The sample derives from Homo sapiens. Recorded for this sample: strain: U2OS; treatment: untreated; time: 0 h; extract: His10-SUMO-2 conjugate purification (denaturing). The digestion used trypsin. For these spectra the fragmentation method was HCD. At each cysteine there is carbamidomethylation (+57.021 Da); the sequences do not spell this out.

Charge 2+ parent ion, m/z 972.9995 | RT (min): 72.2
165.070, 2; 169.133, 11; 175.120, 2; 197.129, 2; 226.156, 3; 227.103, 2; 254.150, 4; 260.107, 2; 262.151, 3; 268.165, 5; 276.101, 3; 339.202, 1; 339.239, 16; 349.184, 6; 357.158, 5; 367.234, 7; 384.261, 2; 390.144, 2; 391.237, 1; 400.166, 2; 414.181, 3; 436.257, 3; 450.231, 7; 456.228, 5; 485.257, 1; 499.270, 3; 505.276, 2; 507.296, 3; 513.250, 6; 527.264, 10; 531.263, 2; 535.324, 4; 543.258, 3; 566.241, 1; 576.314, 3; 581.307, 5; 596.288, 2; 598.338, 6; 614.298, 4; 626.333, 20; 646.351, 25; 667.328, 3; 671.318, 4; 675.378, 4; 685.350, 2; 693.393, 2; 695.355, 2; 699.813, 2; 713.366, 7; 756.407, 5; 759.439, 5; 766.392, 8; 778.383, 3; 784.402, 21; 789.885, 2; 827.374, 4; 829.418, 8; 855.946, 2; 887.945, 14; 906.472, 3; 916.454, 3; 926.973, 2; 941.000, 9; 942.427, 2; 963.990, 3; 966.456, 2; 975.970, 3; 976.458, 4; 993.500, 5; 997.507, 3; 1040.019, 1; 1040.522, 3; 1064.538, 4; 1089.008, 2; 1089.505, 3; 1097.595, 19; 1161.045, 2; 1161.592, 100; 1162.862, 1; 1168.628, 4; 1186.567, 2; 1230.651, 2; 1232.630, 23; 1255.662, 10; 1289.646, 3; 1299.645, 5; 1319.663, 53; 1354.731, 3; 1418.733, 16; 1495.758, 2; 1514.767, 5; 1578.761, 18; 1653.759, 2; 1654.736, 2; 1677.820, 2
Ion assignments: 175.120 is y1+ +R; 262.151 is y2+ +S; 349.184 is y3+ +S; 450.231 is y4+ +T; 646.351 is y6+ +PV; 759.439 is y7+ +L; 906.472 is y8+ +M(+15.99); 993.500 is y9+ +S; 1064.538 is y10+ +A; 1161.592 is y11+ +P; 1232.630 is y12+ +A; 1319.663 is y13+ +S; 1418.733 is y14+ +V; 1578.761 is y15+ +C; 789.885 is y15++; 1677.820 is y16+ +V; 887.945 is y17++ +P; 916.454 is y18++ +G; 268.165 is b3+ +LGP; 367.234 is b4+ +V; 527.264 is b5+ +C; 626.333 is b6+ +V; 713.366 is b7+ +S; 784.402 is b8+ +A; 1186.567 is b12+; 1299.645 is b13+ +L; 1495.758 is b15+ +PV; 1097.595 is y11-CH4SO+; 1168.628 is y12-CH4SO+; 1255.662 is y13-CH4SO+; 1354.731 is y14-CH4SO+; 1514.767 is y15-CH4SO+; 855.946 is y17-CH4SO++; 695.355 is b7-H2O+; 766.392 is b8-H2O+; 339.239 is a4+; 499.270 is a5+; 598.338 is a6+; 756.407 is a8+; 941.000 is p-CH4SO++; 963.990 is p-H2O++; 169.133 is internal PV-CO; 197.129 is internal PV; 254.150 is internal GPV; 260.107 is internal VC; 357.158 is internal PVC; 414.181 is internal GPVC; 456.228 is internal PVCV; 543.258 is internal PVCVS; 614.298 is internal PVCVSA
Matches:
1. LGPVCVSAPASM(+15.99)LPVTSSR (confidence 0.99)
Modifications: oxidation on M12; Chemical formula: C82H141N23O27S2; Precursor error: +1.8 ppm; Bonds covered: 17 of 18; Organism: Homo sapiens; Order not fixed by the main ion series: P14-V15